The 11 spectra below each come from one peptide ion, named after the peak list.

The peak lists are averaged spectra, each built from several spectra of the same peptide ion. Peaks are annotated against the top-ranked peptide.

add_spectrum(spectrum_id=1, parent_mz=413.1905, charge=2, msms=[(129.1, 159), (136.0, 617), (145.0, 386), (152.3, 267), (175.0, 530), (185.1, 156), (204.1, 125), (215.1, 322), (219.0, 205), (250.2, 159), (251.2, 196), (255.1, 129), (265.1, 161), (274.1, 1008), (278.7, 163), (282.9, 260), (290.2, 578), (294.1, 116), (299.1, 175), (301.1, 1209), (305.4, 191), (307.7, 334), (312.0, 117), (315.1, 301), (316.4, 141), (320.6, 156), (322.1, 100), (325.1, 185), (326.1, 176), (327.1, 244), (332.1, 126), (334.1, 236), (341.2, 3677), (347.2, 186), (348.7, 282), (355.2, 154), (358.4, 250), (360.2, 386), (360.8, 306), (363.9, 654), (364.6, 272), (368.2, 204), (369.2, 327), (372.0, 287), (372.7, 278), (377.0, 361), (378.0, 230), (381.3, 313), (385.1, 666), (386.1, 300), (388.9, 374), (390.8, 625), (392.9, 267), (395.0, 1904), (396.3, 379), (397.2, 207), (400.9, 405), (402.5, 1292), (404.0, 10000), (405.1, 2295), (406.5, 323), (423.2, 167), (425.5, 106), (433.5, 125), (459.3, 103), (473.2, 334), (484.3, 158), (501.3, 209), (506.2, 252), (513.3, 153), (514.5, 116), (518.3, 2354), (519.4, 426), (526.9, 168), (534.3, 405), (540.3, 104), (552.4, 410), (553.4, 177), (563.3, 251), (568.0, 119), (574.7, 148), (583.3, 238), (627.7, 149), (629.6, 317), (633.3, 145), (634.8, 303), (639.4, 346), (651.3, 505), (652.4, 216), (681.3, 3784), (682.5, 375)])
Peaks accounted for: y1 +R 175.0, y2 +V 274.1, y4 +DE 518.3, y5 +Y 681.3, y5(2+) 341.2, b2 +GS 145.0, b6 651.3, a4 395.0, parent-H2O(2+) 404.0, imm(Y) 136.0, y4 M+1 519.4, b6 M+1 652.4
Proposed peptide: GSYDEVR [near certain, 98%]

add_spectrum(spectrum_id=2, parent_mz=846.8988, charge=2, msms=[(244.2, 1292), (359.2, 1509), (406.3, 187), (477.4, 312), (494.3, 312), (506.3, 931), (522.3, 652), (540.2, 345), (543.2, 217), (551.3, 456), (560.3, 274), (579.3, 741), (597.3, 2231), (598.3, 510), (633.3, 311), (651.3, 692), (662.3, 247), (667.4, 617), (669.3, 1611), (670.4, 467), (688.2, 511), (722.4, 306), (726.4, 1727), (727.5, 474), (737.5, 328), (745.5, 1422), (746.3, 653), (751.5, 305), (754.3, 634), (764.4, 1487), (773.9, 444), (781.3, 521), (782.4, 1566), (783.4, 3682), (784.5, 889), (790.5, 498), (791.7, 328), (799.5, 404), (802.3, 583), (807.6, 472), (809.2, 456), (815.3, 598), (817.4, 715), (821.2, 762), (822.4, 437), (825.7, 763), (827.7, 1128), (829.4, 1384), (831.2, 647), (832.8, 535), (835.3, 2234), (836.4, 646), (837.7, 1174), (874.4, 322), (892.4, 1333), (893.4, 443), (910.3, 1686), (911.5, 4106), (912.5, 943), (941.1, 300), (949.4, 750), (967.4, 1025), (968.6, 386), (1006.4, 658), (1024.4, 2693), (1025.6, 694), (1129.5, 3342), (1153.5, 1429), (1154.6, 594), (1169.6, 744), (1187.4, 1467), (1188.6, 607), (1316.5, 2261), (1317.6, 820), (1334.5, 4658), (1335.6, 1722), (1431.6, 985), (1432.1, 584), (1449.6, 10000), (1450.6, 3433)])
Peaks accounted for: y2 +PK 244.2, y3 +D 359.2, y4 +F 506.3, y6 +GY 726.4, y7 +G 783.4, y9 +AG 911.5, y11 +EL 1153.5, y12 +Y 1316.5, b5 540.2, b7 +EL 782.4, b9 +AG 910.3, b10 +G 967.4, b12 +GY 1187.4, b13 +F 1334.5, b14 +D 1449.6, b5-H2O 522.3, b7-H2O 764.4, b8-H2O 835.3, b9-H2O 892.4, b10-H2O 949.4, b12-H2O 1169.6, b14-H2O 1431.6, a7 754.3, y5 or b6 669.3, y10 or b11 1024.4, parent-H2O(2+) 837.7, y6 M+1 727.5, y7 M+1 784.5, b8-H2O M+1 836.4, y9 M+1 912.5, b10 M+1 968.6, y11 M+1 1154.6, b12 M+1 1188.6, y12 M+1 1317.6, b13 M+1 1335.6, b14 M+1 1450.6
Proposed peptide: AGFTYELAGGGYFDPK [near certain, 99%]

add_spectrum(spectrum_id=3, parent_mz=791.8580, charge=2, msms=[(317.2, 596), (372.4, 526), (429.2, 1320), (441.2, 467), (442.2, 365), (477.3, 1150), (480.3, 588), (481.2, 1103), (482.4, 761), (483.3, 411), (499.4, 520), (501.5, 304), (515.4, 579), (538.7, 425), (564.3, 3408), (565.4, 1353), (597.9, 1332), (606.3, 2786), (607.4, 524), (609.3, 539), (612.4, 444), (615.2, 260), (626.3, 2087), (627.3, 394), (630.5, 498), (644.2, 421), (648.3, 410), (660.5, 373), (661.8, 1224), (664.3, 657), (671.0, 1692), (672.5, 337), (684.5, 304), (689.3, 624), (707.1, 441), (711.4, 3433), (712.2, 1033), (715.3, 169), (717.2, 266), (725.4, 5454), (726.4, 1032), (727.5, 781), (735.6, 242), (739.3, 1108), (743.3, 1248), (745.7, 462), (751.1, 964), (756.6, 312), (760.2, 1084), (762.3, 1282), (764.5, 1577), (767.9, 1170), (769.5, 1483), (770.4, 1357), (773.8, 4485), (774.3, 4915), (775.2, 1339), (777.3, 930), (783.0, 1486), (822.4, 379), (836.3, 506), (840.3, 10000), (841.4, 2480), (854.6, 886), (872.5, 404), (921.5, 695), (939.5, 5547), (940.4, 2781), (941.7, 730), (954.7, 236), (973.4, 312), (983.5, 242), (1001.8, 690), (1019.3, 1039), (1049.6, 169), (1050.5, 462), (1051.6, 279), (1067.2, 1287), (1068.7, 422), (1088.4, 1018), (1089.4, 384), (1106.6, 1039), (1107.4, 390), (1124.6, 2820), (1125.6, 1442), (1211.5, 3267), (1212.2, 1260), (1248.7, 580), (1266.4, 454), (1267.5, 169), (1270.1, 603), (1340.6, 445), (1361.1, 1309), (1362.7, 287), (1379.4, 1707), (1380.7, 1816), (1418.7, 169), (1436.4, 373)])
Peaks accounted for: y3 +LGK 317.2, y4 +C(+57.02) 477.3, y5 +S 564.3, y6 +M(+15.99) 711.4, y7 +E 840.3, y8 +V 939.5, y10 +GQ 1124.6, y11 +S 1211.5, y11(2+) 606.3, y12 +E 1340.6, y12(2+) 671.0, b6 644.2, b7 +V 743.3, b8 +E 872.5, b9 +M(+15.99) 1019.3, b11 +SC(+57.02) 1266.4, b12 +L 1379.4, y7-H2O 822.4, y8-H2O 921.5, y9-H2O 1049.6, y9-NH3 1050.5, b4-H2O 441.2, b6-H2O 626.3, b7-H2O 725.4, b10-H2O 1088.4, b12-NH3 1362.7, b13-H2O 1418.7, b10 or y10-H2O 1106.6, parent-H2O(2+) 783.0, y5 M+1 565.4, b7-H2O M+1 726.4, y7 M+1 841.4, y8 M+1 940.4, y9-NH3 M+1 1051.6, y10 M+1 1125.6, b11 M+1 1267.5
Proposed peptide: ELESGQVEM(+15.99)SC(+57.02)LGK [near certain, 99%]

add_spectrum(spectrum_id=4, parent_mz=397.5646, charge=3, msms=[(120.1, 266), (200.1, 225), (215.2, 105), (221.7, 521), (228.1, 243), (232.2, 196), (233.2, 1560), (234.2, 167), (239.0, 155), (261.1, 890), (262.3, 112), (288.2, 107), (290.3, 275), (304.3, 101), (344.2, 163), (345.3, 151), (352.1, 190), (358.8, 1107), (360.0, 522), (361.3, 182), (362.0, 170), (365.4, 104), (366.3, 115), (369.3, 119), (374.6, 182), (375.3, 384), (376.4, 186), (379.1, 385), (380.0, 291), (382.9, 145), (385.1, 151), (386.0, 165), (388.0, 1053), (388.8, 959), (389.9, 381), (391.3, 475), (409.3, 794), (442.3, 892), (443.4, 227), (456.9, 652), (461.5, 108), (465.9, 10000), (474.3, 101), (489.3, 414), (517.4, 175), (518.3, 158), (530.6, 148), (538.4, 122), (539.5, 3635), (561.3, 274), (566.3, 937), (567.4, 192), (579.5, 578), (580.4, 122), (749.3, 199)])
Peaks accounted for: y4 442.3, y4(2+) 221.7, y5 +H 579.5, y5(2+) 290.3, y6(2+) +H 358.8, y7(2+) +T 409.3, y8(2+) +I 465.9, y9(2+) +F 539.5, b2 +IF 261.1, b6(2+) 375.3, y8-H2O(2+) 456.9, a2 233.2, imm(F) 120.1, y4 M+1 443.4, y5 M+1 580.4
Proposed peptide: IFITHHPIGR [near certain, 99%]

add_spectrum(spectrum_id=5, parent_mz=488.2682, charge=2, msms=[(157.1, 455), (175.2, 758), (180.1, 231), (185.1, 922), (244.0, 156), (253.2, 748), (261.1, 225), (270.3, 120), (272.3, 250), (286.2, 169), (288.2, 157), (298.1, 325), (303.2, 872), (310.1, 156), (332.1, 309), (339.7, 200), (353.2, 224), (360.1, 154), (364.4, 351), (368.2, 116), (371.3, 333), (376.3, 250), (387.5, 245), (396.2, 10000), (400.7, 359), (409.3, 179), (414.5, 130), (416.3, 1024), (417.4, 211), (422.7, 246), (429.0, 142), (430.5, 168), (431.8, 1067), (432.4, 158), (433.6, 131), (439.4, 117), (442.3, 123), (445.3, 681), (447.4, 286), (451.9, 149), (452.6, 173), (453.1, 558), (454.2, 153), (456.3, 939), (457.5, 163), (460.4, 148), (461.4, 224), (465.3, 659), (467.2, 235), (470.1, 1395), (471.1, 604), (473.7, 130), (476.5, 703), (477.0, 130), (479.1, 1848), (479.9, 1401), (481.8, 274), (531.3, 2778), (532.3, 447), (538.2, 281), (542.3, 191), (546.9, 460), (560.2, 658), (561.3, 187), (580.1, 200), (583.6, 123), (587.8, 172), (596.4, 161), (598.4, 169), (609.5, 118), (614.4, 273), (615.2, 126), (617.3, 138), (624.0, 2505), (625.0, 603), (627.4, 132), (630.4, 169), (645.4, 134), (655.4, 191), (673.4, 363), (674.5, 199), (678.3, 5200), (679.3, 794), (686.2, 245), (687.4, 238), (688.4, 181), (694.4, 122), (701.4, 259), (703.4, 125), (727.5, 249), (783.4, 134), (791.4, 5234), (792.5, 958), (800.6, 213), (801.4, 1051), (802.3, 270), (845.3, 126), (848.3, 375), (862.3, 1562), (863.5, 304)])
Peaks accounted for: y1 +R 175.2, y2 +Q 303.2, y3 +L 416.3, y4 +D 531.3, y5 +M(+15.99) 678.3, y5(2+) 339.7, y6 +I 791.4, y6(2+) 396.2, y7 +A 862.3, y7(2+) 431.8, b2 +IA 185.1, b4 +IM(+15.99) 445.3, b5 +D 560.2, b6 +L 673.4, b7 +Q 801.4, parent-H2O(2+) 479.1, y3 M+1 417.4, b5 M+1 561.3, b6 M+1 674.5, y5 M+1 679.3, y6 M+1 792.5, b7 M+1 802.3
Proposed peptide: IAIM(+15.99)DLQR [near certain, 99%]

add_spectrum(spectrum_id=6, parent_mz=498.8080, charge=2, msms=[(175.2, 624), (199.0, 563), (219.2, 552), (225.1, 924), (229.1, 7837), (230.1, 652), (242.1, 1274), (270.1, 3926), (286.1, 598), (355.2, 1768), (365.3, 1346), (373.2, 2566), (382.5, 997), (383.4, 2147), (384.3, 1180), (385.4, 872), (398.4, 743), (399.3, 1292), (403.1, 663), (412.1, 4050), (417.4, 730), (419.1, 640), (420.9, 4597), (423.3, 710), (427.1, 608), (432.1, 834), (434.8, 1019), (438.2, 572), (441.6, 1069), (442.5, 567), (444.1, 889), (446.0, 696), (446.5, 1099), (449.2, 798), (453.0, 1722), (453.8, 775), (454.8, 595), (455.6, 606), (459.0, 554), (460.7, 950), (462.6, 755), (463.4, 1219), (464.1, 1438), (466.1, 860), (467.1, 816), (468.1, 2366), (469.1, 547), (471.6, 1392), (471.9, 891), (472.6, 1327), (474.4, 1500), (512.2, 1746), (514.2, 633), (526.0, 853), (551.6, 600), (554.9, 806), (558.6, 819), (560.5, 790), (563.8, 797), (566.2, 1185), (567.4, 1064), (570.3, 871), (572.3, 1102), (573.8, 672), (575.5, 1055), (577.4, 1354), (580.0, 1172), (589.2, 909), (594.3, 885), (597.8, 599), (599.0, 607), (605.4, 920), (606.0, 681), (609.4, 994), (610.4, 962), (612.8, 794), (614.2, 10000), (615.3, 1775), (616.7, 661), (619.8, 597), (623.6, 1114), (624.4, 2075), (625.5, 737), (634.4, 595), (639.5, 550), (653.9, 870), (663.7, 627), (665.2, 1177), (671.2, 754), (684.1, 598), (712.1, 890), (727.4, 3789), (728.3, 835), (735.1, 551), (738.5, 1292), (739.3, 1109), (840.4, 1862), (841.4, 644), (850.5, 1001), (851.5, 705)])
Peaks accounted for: y3 +PEK 373.2, y5 +IQ 614.2, y6 +I 727.4, y7 +L 840.4, y7(2+) 420.9, b3 +GVL 270.1, b4 +I 383.4, b6 +IQ 624.4, b8 +PE 850.5, b4-H2O 365.3, a3 242.1, y5 M+1 615.3, b6 M+1 625.5, y6 M+1 728.3, y7 M+1 841.4, b8 M+1 851.5
Proposed peptide: GVLIIQPEK [very likely, 95%]

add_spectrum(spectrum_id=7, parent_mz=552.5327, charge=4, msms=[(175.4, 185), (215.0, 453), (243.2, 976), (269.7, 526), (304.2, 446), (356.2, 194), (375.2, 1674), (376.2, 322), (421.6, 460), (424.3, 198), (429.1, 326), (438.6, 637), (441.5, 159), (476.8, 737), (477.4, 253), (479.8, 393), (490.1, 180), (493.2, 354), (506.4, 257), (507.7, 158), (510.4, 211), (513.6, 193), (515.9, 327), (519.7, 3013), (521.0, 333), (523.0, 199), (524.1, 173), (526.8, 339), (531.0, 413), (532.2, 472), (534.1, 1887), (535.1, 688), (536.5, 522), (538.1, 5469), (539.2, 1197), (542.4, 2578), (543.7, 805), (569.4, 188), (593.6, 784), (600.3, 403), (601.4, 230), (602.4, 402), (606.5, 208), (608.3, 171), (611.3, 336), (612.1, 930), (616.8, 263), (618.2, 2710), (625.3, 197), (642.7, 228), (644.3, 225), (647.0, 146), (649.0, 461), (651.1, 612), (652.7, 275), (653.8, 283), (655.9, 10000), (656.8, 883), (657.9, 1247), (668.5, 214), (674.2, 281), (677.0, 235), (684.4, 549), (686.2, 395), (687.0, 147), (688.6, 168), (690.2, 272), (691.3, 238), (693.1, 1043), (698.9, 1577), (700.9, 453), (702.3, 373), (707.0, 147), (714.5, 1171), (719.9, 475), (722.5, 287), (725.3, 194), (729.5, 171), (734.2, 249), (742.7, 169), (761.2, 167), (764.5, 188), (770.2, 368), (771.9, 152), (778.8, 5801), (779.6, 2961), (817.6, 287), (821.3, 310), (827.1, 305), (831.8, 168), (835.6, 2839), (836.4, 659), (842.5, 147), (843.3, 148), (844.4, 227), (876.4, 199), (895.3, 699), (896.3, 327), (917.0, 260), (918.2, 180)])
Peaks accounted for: y2 +ER 304.2, y3 +A 375.2, y4 +Y 538.1, y7 +DEI 895.3, y16(3+) 618.2, y17(3+) +L 655.9, b2 +IE 243.2, b10(2+) 543.7, b13(2+) +NLD 714.5, b14(2+) +E 778.8, b14(3+) 519.7, b15(2+) +I 835.6, b10-H2O(2+) 534.1, y11(2+) or y18(3+) 698.9, y3 M+1 376.2, y4 M+1 539.2, y7 M+1 896.3
Proposed peptide: IELPSSIAHHNLDEIYAER [near certain, 99%]

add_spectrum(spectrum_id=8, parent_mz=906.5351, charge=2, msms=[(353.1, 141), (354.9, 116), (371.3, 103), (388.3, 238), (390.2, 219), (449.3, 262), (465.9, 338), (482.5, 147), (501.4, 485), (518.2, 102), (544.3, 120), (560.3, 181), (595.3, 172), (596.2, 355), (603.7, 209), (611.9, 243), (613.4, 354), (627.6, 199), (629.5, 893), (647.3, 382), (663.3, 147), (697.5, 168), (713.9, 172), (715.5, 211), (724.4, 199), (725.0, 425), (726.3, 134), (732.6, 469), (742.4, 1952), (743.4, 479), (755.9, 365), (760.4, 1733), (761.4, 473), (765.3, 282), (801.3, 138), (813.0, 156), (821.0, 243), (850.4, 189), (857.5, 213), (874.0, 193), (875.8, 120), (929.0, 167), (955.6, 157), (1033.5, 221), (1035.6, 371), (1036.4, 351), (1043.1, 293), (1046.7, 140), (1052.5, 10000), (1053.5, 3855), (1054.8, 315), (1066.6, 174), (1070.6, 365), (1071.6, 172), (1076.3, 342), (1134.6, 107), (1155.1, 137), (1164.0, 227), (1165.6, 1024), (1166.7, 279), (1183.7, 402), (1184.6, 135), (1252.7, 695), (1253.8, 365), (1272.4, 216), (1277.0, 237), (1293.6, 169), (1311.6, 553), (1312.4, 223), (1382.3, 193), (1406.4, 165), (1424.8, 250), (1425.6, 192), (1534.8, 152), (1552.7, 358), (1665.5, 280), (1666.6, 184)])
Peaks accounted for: y3 +QLK 388.3, y4 +L 501.4, y5 +Q 629.5, y9 1052.5, y11 +SL 1252.7, b6 647.3, b7 +L 760.4, b8 +P 857.5, b10 +NV 1070.6, b11 +L 1183.7, b12 +Q 1311.6, b13 +L 1424.8, b14 +Q 1552.7, y9-NH3 1035.6, y6 or b7-H2O 742.4, y10 or b11-H2O 1165.6, b7 M+1 761.4, y9 M+1 1053.5, b10 M+1 1071.6, b11 M+1 1184.6, y11 M+1 1253.8, b12 M+1 1312.4
Proposed peptide: GIIFESLPNVLQLQLK [near certain, 99%]

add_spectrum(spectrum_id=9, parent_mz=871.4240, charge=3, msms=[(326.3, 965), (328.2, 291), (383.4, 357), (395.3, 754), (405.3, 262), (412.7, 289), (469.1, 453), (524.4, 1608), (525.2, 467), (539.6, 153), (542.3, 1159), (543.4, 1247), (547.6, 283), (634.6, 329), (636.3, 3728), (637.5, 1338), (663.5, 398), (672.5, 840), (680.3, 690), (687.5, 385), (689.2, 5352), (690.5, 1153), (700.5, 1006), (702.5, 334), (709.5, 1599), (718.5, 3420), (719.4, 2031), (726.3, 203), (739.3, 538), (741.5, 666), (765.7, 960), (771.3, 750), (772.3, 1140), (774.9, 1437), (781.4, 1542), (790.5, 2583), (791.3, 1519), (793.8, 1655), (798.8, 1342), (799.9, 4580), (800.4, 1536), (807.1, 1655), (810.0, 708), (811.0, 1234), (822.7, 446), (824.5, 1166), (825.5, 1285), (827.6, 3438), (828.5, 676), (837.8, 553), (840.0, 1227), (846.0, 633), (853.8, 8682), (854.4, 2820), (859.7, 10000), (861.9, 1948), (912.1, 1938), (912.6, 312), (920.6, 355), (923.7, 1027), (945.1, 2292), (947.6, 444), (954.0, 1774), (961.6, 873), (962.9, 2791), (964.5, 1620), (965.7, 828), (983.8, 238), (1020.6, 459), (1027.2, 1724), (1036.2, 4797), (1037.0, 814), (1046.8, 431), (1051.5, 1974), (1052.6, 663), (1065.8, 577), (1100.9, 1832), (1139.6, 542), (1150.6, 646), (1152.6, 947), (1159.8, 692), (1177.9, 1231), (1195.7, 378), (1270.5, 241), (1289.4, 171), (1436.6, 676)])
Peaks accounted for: y6 689.2, y7 +T 790.5, y9 +SS 964.5, y10 +S 1051.5, y11 +T 1152.6, y14(2+) +PDA 718.5, y15(2+) +L 774.9, y20(2+) 1036.2, y21(2+) +E 1100.9, b5 542.3, b15(2+) 781.4, b18(2+) +SSS 912.1, b19(2+) +T 962.9, y14-H2O(2+) 709.5, y20-H2O(2+) 1027.2, b4-H2O 395.3, y10 M+1 1052.6
Proposed peptide: ESPVEPEKPALPDATSSSTPTTENK [very likely, 90%]

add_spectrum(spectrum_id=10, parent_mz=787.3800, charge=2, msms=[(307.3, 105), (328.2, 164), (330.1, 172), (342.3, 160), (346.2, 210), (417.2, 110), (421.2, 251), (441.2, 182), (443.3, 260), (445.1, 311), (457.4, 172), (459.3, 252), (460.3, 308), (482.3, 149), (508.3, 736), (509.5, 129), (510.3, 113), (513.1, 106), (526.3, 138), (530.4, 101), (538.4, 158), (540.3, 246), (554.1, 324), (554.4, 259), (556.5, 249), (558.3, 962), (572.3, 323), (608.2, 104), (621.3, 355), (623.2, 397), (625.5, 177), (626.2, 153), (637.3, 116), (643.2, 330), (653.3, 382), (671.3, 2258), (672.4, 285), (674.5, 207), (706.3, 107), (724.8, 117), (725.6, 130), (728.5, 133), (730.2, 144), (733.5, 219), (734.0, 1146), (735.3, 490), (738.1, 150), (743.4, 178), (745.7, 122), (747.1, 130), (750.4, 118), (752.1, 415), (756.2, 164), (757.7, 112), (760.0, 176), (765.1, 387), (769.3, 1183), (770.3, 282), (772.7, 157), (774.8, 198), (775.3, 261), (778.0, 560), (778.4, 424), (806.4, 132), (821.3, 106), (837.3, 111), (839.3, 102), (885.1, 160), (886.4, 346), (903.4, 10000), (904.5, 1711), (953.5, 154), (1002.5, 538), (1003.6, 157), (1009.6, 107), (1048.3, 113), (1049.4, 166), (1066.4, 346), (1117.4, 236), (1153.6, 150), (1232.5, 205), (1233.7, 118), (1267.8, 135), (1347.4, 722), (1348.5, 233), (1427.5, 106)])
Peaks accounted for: y3 +NC(+57.02)K 421.2, y4 +S 508.3, y5 +L 621.3, y6 +N 735.3, y8 +PA 903.4, y9 +V 1002.5, y10 +D 1117.4, y11 +D 1232.5, y12(2+) +D 674.5, b5 572.3, b6 +V 671.3, b10 1066.4, y8-NH3 886.4, b5-H2O 554.1, b6-H2O 653.3, parent-H2O(2+) 778.4, b6 M+1 672.4, y8 M+1 904.5, y9 M+1 1003.6, y11 M+1 1233.7
Proposed peptide: IIDDDVPANLSNC(+57.02)K [near certain, 99%]

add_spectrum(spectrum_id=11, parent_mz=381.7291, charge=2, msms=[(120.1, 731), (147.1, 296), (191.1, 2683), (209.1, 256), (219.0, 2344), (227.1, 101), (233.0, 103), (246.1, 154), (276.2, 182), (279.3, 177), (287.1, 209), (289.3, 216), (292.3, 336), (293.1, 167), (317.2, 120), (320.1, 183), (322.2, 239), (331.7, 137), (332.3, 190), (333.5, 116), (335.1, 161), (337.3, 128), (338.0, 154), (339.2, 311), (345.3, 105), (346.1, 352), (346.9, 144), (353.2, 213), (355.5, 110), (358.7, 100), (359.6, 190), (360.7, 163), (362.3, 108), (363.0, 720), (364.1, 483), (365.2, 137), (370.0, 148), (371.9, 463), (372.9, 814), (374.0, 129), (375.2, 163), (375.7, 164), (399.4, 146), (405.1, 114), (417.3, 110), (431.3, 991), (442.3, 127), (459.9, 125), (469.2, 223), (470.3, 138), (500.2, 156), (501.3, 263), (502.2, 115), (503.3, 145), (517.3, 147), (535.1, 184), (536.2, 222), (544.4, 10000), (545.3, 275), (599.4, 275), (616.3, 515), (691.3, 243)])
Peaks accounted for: y1 +K 147.1, y4 +NAV 431.3, y5 +I 544.4, y6 +F 691.3, b2 +AF 219.0, b6 616.3, b6-NH3 599.4, a2 191.1, parent-H2O(2+) 372.9, imm(F) 120.1, y5 M+1 545.3
Proposed peptide: AFINAVK [near certain, 99%]

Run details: The sample material stems from Schizosaccharomyces pombe. The spectra were recorded with CID fragmentation. The fragment scans are low resolution (about ±0.5 m/z).